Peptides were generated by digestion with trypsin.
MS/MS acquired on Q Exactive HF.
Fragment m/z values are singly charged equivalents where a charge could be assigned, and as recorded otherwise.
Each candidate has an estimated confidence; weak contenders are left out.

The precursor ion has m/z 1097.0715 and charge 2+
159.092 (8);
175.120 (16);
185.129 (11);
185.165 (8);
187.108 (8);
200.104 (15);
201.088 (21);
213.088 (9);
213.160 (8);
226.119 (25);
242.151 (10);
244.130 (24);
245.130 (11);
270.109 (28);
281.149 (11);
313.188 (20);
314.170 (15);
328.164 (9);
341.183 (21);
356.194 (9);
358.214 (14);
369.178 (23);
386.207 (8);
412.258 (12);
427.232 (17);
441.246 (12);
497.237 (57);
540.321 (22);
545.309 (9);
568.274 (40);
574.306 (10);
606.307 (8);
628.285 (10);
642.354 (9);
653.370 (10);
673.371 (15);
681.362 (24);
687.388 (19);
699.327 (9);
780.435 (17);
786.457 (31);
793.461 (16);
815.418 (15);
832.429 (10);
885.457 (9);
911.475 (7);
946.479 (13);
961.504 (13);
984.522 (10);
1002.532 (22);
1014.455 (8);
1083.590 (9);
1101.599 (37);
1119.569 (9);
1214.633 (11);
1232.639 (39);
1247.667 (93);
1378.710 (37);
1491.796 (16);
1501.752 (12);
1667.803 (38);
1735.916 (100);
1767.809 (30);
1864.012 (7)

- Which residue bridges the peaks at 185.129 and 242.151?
  Observed difference: 57.022. Matching residue: glycine (G). Residue mass: 57.021.

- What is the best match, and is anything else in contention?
  IAGAQVFVSEVMPDGVQALVY (99%)

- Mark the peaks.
  281.149 [y2 +VY] | 961.504 [y9] | 185.129 [b2 +IA] | 242.151 [b3 +G] | 313.188 [b4 +A] | 441.246 [b5 +Q] | 540.321 [b6 +V] | 687.388 [b7 +F] | 786.457 [b8 +V] | 1002.532 [b10 +SE] | 1101.599 [b11 +V] | 1232.639 [b12 +M] | 1501.752 [b15 +PDG] | 984.522 [b10-H2O] | 1083.590 [b11-H2O] | 1214.633 [b12-H2O] | 200.104 [AGA internal] | 270.109 [PDG internal] | 328.164 [AGAQ internal] | 356.194 [GAQV internal] | 369.178 [PDGV internal] | 412.258 [VQAL internal] | 497.237 [PDGVQ internal] | 568.274 [PDGVQA internal]

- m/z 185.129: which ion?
  Ion b2 is the peak at m/z 185.129: the first 2 residues (IA), charge 1+.

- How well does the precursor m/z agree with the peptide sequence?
  Using the theoretical m/z of 1097.0666, one obtains an error of +4.4 ppm.

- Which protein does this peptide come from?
  DsrE/DsrF-like family protein (SRIMR7_16620, A0ABY3Z0G1), residues 101 to 121.

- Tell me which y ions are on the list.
  y2 and y9.